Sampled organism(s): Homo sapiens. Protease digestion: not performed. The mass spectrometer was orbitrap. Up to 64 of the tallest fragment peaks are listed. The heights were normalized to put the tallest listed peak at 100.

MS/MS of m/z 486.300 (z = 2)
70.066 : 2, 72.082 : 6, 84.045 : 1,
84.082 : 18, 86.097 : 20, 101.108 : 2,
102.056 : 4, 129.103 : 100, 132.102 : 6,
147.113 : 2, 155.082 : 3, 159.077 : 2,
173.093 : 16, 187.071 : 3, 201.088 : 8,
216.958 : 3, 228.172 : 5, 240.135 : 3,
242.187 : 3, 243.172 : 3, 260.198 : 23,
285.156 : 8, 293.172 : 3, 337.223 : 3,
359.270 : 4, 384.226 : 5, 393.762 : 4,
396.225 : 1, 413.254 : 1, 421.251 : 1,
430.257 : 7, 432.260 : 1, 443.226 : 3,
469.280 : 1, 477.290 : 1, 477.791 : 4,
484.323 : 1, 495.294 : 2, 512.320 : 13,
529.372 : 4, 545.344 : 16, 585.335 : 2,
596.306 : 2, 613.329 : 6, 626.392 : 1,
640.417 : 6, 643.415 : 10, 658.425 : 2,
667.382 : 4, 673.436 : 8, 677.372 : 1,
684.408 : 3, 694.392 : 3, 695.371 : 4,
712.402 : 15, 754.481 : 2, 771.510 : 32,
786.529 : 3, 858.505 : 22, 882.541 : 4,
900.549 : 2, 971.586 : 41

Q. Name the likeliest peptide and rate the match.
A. AEKNGLVKI
P(correct): 0.99

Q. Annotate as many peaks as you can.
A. 72.082 imm. V; 84.045 imm. E-18; 84.082 imm. K-17; 86.097 imm. L/I; 101.108 imm. K; 102.056 imm. E; 132.102 y1; 173.093 a2; 201.088 b2; 242.187 y2-18; 243.172 y2-17; 260.198 y2; 285.156 NGL internal; 359.270 y3; 384.226 NGLV internal; 413.254 KNGL internal; 443.226 b4; 477.290 parent-18^2+; 477.791 parent-17^2+; 529.372 y5; 585.335 a6; 596.306 b6-17; 613.329 b6; 626.392 y6-17; 643.415 y6; 684.408 a7; 694.392 b7-18; 695.371 b7-17; 712.402 b7; 754.481 y7-17; 771.510 y7; 882.541 y8-18; 900.549 y8; 971.586 parent

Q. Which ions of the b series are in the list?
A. b2, b4, b6 and b7.

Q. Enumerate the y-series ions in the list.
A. y1, y2, y3, y5, y6, y7 and y8.

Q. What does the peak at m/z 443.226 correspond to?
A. m/z 443.226, ion b4, the first 4 residues (AEKN), charge 1+.

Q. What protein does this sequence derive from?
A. Amino acid transporter heavy chain SLC3A2 (SLC3A2, P08195), residues 138 to 146.